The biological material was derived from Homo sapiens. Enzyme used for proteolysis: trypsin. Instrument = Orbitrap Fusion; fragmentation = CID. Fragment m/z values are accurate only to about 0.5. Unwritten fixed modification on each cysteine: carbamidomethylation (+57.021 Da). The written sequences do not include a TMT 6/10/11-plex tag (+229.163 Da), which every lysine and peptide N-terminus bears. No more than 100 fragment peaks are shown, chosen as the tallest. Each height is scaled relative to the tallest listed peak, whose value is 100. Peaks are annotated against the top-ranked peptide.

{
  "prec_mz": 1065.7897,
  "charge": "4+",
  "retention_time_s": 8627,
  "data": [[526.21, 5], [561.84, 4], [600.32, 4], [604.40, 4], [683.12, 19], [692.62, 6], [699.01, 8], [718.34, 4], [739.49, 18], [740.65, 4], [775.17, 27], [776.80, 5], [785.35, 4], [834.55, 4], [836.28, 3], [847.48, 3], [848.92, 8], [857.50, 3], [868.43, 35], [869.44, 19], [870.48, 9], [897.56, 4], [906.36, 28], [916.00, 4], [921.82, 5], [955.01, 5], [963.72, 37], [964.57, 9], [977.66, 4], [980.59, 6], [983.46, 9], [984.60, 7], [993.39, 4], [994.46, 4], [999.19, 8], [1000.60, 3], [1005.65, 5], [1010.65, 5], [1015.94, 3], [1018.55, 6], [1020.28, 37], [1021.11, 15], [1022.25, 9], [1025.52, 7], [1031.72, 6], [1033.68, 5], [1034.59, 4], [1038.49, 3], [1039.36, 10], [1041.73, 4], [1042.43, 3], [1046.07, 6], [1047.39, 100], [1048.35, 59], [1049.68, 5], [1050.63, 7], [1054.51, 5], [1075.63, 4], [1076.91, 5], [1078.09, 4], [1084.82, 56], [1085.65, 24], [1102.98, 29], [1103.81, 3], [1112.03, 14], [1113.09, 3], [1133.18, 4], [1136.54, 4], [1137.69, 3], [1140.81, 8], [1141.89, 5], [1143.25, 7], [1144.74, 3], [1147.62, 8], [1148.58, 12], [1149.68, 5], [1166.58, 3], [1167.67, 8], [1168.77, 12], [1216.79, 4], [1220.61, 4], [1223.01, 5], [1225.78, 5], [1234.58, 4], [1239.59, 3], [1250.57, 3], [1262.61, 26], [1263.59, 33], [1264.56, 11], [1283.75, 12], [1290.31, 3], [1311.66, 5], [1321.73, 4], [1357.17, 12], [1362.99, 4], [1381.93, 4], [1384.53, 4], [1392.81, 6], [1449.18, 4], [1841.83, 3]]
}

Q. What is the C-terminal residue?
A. R = arginine.

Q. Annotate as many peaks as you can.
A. 739.49: y6+, 897.56: y8+ +AS, 1025.52: y9+ +Q, 1239.59: y11+ +VD, 1047.39: y20++, 1112.03: y21++ +E, 1225.78: y23++ +DL, 683.12: b7++, 775.17: b9++ +LA, 848.92: b10++ +F, 906.36: b11++ +D, 963.72: b12++ +D, 1020.28: b13++ +L, 1084.82: b14++ or y30+++, 1102.98: y21-NH3++ or y21-H2O++, 740.65: y6+ isotope

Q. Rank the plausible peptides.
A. YKEENIELAFDDLEPPTDDSVAAVDQASHQSLVR
Confidence: 99%
Alternatives: nothing close

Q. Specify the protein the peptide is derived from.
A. Unconventional myosin-XVIIIa (MYO18A, Q92614), residues 835 to 868.

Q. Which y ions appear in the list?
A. y6, y8, y9, y11, y20, y21 and y23.

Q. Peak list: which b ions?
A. b7, b9, b10, b11, b12 and b13.